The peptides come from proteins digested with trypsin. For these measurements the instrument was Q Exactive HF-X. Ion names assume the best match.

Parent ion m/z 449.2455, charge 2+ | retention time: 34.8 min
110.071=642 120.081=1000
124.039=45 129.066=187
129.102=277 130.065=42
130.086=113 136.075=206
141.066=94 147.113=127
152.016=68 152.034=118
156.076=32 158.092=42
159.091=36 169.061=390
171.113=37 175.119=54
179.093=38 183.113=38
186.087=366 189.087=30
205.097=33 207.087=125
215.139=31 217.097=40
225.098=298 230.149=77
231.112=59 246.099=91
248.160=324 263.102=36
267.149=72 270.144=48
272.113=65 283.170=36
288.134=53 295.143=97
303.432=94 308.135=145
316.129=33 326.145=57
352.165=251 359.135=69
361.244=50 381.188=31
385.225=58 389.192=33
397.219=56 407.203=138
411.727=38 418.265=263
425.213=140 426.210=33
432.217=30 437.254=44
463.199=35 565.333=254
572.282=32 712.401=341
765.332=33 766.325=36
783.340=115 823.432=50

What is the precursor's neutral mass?
896.476 Da, which is the difference m/z − 1.00728 multiplied by 2.

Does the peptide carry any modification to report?
None to report.

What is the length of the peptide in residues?
Length: 8 residues.

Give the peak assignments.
{"y1": 147.11, "y2": 248.16, "y3": 361.24, "y4": 418.27, "y5": 565.33, "y5++": 283.17, "y6": 712.40, "b2": 186.09, "y1-H2O": 129.10, "y1-NH3": 130.09, "y2-H2O": 230.15, "y7-NH3": 823.43, "y7-H2O++": 411.73, "b2-NH3": 169.06, "b3-NH3": 316.13, "b4-NH3": 463.20, "a2": 158.09, "internal-GI": 171.11, "internal-FG": 205.10, "internal-IT": 215.14, "internal-FF-CO": 267.15, "internal-FF": 295.14, "internal-FFG": 352.17, "immonium F": 120.08}

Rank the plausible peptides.
GQFFGITK, 99%

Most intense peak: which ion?
That's immonium F at m/z 120.081, in other words the immonium ion of phenylalanine.

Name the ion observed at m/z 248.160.
The ion observed at m/z 248.160 is y2. It represents the last 2 residues (TK), charge 1+.

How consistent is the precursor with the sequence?
The error is +0.9 ppm relative to the theoretical m/z of 449.2451.